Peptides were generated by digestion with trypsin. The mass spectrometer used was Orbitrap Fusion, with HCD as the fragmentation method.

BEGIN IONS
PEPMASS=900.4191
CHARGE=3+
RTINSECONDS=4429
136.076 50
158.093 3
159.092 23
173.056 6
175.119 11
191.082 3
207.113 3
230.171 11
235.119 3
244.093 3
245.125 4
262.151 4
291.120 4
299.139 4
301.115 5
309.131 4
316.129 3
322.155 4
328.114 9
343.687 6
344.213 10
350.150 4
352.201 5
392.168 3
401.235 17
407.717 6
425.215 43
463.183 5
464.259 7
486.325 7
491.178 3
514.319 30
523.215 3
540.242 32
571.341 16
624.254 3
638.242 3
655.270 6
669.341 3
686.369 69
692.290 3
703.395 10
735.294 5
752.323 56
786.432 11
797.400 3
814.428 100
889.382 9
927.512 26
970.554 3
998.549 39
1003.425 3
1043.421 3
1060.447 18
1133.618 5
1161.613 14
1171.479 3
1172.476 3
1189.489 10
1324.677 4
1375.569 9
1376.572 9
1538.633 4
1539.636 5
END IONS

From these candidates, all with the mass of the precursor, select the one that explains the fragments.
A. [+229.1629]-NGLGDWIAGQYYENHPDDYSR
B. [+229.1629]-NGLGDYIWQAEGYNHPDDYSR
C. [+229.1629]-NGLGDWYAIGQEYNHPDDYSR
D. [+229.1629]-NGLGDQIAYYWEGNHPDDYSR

D: [+229.1629]-NGLGDQIAYYWEGNHPDDYSR. The b and y ion matches total 13 for A, 13 for B, 13 for C and 22 for D.

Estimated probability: 0.99
Peak annotations: 136.076: imm. Y, 158.093: y1-NH3, 159.092: imm. W, 173.056: GD internal, 175.119: y1, 230.171: cleaved tag, 235.119: HP internal, 244.093: DQ internal, 245.125: y2-NH3, 262.151: y2, 301.115: GDQ internal, 309.131: GNH internal, 316.129: WE internal, 322.155: YW-CO internal, 328.114: PDD internal, 344.213: b1, 350.150: YW internal, 401.235: b2, 425.215: y3, 486.325: a3, 491.178: PDDY internal, 514.319: b3, 523.215: y4-NH3, 540.242: y4, 571.341: b4, 638.242: y5-NH3, 655.270: y5, 669.341: b5-NH3, 686.369: b5, 735.294: y6-NH3, 752.323: y6, 786.432: a6, 797.400: b6-NH3, 814.428: b6, 889.382: y7, 927.512: b7, 970.554: a8, 998.549: b8, 1003.425: y8, 1043.421: y9-NH3, 1060.447: y9, 1133.618: a9, 1161.613: b9, 1171.479: y10-H2O, 1172.476: y10-H2O M+1, 1189.489: y10, 1324.677: b10, 1375.569: y11, 1376.572: y11 M+1, 1538.633: y12, 1539.636: y12 M+1